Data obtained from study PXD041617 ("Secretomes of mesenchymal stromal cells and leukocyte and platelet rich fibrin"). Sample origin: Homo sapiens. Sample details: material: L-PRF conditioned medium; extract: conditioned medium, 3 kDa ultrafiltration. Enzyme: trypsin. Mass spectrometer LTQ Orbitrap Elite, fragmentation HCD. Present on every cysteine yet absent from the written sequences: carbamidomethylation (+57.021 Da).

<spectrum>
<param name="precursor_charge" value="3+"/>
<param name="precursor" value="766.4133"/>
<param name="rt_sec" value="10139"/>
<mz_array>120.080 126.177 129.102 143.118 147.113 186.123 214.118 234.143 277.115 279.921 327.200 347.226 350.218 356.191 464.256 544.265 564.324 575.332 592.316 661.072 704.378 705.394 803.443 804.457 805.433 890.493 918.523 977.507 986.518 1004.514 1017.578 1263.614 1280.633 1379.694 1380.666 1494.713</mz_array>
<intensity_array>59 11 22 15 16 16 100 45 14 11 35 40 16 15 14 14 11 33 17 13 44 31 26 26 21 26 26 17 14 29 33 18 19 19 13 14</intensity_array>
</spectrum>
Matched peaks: [(120.080, "Imm-F"), (129.102, "y1-H2O"), (147.113, "y1"), (186.123, "a2"), (214.118, "b2"), (234.143, "y2"), (277.115, "internal FE"), (327.200, "b3"), (347.226, "y3"), (350.218, "internal VHL"), (356.191, "internal LQN"), (464.256, "internal NVHL"), (575.332, "y5"), (704.378, "y6"), (803.443, "y7"), (805.433, "b7"), (890.493, "y8"), (918.523, "b8"), (977.507, "y17-NH3^2+"), (986.518, "y9-H2O"), (1004.514, "y9"), (1017.578, "b9"), (1263.614, "y11-NH3"), (1280.633, "y11"), (1379.694, "y12")]
Possible peptides: {"[+43.0058]-GLLQNVHLVFENSVEDILSK": 0.85}
Modifications: carbamylation on the N-terminus
Formula: C102H165N27O33
Theoretical neutral mass: 2296.2063 Da
Cleavages seen: 13 of 19
Protein's organism: Homo sapiens